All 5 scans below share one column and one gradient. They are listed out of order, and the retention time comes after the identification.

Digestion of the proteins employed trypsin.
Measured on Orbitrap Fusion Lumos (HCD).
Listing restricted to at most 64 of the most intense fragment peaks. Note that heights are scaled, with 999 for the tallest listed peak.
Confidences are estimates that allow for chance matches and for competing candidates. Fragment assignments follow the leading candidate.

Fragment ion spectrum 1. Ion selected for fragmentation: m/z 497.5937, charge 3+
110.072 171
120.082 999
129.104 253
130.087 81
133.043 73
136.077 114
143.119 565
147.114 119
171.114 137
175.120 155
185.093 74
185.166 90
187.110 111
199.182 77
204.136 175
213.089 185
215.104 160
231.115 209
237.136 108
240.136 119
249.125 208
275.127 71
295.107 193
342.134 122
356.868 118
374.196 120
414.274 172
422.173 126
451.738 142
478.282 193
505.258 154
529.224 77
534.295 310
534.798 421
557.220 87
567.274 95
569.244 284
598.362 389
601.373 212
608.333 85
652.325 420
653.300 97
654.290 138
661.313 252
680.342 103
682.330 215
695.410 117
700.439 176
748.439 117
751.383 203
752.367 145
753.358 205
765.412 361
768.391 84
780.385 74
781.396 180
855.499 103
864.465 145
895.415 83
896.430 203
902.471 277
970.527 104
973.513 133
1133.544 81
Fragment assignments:
m/z 147.114: y_1 +K
m/z 204.136: y_2 +G
m/z 414.274: y_4 +PL
m/z 598.362: y_6 +PS
m/z 855.499: y_8 +EK
m/z 970.527: y_9 +D
m/z 534.295: y_10(2+) +P
m/z 129.104: y_1-H2O
m/z 130.087: y_1-NH3
m/z 187.110: y_2-NH3
m/z 249.125: a_2
m/z 342.134: internal-PDE
m/z 120.082: F immonium
Ranking:
- EFFPDEKPSPLGK (confidence 99%)
Probable co-eluting peptide: AVSTC[Carbamidomethyl]AHLFWSGR (3+), giving b_2 171.114, y_1 175.120, y_4 505.258, y_5 652.325, y_6 765.412, y_7 902.471, y_8 973.513, y_9 1133.544
Eluted at 52.5 min

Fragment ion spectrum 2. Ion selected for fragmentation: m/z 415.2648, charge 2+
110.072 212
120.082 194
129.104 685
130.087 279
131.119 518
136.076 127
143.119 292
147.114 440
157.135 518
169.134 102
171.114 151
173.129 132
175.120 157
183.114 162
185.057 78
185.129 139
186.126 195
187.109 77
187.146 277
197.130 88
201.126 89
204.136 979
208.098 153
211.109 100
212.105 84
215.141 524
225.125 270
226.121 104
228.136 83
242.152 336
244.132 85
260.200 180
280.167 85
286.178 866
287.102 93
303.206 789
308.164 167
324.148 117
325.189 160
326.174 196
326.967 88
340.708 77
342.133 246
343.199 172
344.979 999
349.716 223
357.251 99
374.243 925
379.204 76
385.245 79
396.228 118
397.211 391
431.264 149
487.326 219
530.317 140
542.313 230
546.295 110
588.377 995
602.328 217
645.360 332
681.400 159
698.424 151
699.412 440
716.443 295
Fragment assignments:
m/z 147.114: y_1 +K
m/z 204.136: y_2 +G
m/z 303.206: y_3 +V
m/z 374.243: y_4 +A
m/z 487.326: y_5 +I
m/z 588.377: y_6 +T
m/z 716.443: y_7 +Q
m/z 242.152: b_2 +IQ
m/z 343.199: b_3 +T
m/z 129.104: y_1-H2O
m/z 130.087: y_1-NH3
m/z 186.126: y_2-H2O
m/z 187.109: y_2-NH3
m/z 286.178: y_3-NH3
m/z 698.424: y_7-H2O
m/z 699.412: y_7-NH3
m/z 349.716: y_7-H2O(2+)
m/z 225.125: b_2-NH3
m/z 325.189: b_3-H2O
m/z 326.174: b_3-NH3
m/z 143.119: internal-AV-CO
m/z 157.135: internal-IA-CO
m/z 171.114: internal-AV
m/z 185.129: internal-IA
m/z 187.146: internal-TI-CO
m/z 197.130: internal-TI-H2O
m/z 215.141: internal-TI
m/z 228.136: internal-AVG
Ranking:
- IQTIAVGK (confidence 99%)
Eluted at 37.5 min

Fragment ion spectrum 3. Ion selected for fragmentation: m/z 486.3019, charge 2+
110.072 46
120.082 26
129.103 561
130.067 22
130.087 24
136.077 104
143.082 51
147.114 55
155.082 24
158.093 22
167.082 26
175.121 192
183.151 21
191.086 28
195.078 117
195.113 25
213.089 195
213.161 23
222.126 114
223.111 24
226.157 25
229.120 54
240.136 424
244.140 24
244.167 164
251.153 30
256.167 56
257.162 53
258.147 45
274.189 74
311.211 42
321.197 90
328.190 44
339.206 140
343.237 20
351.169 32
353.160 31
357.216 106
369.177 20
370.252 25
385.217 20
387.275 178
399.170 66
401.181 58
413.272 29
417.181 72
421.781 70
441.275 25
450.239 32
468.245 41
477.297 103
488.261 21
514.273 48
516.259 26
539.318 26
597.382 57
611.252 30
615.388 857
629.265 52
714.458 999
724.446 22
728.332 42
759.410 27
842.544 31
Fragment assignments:
m/z 175.121: y_1 +R
m/z 274.189: y_2 +V
m/z 387.275: y_3 +I
m/z 615.388: y_5 +EV
m/z 714.458: y_6 +V
m/z 842.544: y_7 +K
m/z 421.781: y_7(2+)
m/z 258.147: b_2 +EK
m/z 357.216: b_3 +V
m/z 158.093: y_1-NH3
m/z 257.162: y_2-NH3
m/z 370.252: y_3-NH3
m/z 597.382: y_5-H2O
m/z 413.272: y_7-NH3(2+)
m/z 240.136: b_2-H2O
m/z 339.206: b_3-H2O
m/z 468.245: b_4-H2O
m/z 477.297: prec-H2O(2+)
m/z 213.161: internal-VI
m/z 229.120: internal-VE
m/z 328.190: internal-VEV
m/z 441.275: internal-VEVI
Ranking:
- EKVEVIVR (confidence 99%)
Eluted at 30.6 min

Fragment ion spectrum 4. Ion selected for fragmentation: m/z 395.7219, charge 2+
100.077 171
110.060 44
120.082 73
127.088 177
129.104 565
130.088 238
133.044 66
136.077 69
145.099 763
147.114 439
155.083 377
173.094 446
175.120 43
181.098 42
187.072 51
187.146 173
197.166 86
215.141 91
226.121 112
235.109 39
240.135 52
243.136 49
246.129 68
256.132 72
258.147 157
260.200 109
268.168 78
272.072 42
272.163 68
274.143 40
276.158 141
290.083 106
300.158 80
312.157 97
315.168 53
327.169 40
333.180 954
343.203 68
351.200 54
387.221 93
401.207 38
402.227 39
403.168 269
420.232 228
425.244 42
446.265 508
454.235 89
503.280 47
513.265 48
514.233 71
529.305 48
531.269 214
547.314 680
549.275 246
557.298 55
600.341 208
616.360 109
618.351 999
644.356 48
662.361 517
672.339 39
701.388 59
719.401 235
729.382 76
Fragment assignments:
m/z 147.114: y_1 +K
m/z 276.158: y_2 +E
m/z 333.180: y_3 +G
m/z 446.265: y_4 +I
m/z 547.314: y_5 +T
m/z 618.351: y_6 +A
m/z 719.401: y_7 +T
m/z 173.094: b_2 +AT
m/z 129.104: y_1-H2O
m/z 130.088: y_1-NH3
m/z 258.147: y_2-H2O
m/z 315.168: y_3-H2O
m/z 529.305: y_5-H2O
m/z 600.341: y_6-H2O
m/z 701.388: y_7-H2O
m/z 351.200: y_7-H2O(2+)
m/z 155.083: b_2-H2O
m/z 226.121: b_3-H2O
m/z 327.169: b_4-H2O
m/z 145.099: a_2
m/z 187.072: internal-GE
m/z 187.146: internal-TI-CO
m/z 215.141: internal-TI
m/z 256.132: internal-TAT-H2O
m/z 272.163: internal-TIG
m/z 274.143: internal-TAT
m/z 300.158: internal-IGE
m/z 343.203: internal-ATIG
m/z 401.207: internal-TIGE
Ranking:
- ATATIGEK (confidence 99%)
Eluted at 16.4 min

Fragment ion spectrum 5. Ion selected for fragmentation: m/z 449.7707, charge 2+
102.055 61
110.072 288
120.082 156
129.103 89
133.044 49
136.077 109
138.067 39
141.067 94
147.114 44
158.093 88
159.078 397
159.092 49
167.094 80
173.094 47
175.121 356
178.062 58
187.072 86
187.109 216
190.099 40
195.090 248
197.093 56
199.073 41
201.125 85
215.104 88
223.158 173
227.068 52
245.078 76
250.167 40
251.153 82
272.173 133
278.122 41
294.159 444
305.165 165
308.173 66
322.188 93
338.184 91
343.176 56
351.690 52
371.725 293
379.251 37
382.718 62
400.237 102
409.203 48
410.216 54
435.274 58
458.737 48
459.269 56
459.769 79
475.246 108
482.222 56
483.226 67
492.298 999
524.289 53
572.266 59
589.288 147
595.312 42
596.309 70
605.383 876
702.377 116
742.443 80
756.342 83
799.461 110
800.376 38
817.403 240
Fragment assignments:
m/z 175.121: y_1 +R
m/z 322.188: y_2 +F
m/z 435.274: y_3 +I
m/z 492.298: y_4 +G
m/z 605.383: y_5 +I
m/z 742.443: y_6 +H
m/z 371.725: y_6(2+)
m/z 799.461: y_7 +G
m/z 400.237: y_7(2+)
m/z 294.159: b_3 +VGH
m/z 158.093: y_1-NH3
m/z 305.165: y_2-NH3
m/z 129.103: a_2
m/z 167.094: internal-GH-CO
m/z 195.090: internal-GH
m/z 223.158: internal-HI-CO
m/z 251.153: internal-HI
m/z 308.173: internal-GHI
m/z 110.072: H immonium
m/z 120.082: F immonium
Ranking:
- VGHIGIFR (confidence 99%)
Eluted at 43.4 min